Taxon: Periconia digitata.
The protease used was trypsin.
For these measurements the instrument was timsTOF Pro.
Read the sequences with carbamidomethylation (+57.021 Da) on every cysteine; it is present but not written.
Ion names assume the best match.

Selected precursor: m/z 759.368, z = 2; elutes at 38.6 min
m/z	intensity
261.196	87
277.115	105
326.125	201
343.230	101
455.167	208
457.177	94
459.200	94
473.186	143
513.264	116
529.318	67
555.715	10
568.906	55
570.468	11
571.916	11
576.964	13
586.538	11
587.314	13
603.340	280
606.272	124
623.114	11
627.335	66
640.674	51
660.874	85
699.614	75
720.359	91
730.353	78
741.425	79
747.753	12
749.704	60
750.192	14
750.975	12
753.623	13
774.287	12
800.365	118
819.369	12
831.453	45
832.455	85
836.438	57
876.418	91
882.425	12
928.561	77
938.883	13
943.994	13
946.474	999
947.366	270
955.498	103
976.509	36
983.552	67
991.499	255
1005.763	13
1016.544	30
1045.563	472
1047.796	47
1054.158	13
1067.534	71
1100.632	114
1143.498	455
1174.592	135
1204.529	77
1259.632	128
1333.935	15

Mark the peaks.
603.340 -> y5; 831.453 -> y7 +LD; 946.474 -> y8 +D; 1174.592 -> y10 +EV; 473.186 -> b4; 800.365 -> b7 +VDL

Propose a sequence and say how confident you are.
[+42.0106]-AETEVDLDSIIDR
Confidence: 0.99

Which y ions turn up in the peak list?
y5, y7, y8 and y10.

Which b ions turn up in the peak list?
b4 and b7.